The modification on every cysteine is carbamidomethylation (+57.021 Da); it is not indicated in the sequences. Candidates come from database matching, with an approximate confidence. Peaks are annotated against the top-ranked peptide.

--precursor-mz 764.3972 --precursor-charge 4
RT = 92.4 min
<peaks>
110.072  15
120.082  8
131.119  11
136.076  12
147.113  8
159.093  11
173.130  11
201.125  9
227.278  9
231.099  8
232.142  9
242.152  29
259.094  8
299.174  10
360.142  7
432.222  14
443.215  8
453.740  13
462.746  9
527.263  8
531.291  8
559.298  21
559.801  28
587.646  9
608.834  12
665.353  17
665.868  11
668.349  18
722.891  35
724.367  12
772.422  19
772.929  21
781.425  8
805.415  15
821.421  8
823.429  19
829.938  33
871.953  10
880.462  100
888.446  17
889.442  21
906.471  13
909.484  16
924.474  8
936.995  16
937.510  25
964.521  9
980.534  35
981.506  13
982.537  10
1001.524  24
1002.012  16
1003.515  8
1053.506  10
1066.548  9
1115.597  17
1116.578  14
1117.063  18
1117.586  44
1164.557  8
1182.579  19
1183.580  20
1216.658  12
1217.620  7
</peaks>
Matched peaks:
110.072 imm H
173.130 int TV-CO
201.125 int TV
231.099 int TE
232.142 y2
242.152 b2
259.094 int EE
360.142 int TEE
432.222 y4
443.215 int DVDL
453.740 b8-H2O^2
462.746 b8^2
527.263 b9^2
531.291 y5
559.298 y10^2
559.801 y10^2+i
608.834 y11^2
668.349 y6
722.891 y13^2
724.367 b6
772.422 y14^2
772.929 y14^2+i
781.425 y7
805.415 b7-H2O
821.421 y15-NH3^2
823.429 b7
829.938 y15^2
871.953 y16-NH3^2
880.462 y16^2
906.471 b8-H2O
909.484 y8
924.474 b8
936.995 y17^2
980.534 y9
1001.524 y18^2
1053.506 b9
1116.578 y20^2
1117.586 y10
1164.557 b10-H2O
1182.579 b10
1183.580 b10+i
1216.658 y11
Sequence: LQVEH[Oxidation]TVTEEITDVDLVHAQIHVAEGR (more likely than not)

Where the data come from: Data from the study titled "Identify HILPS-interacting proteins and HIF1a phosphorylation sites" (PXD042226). Sample source (organism): Homo sapiens. The peptides result from digestion with trypsin. Acquisition: HCD on Q Exactive.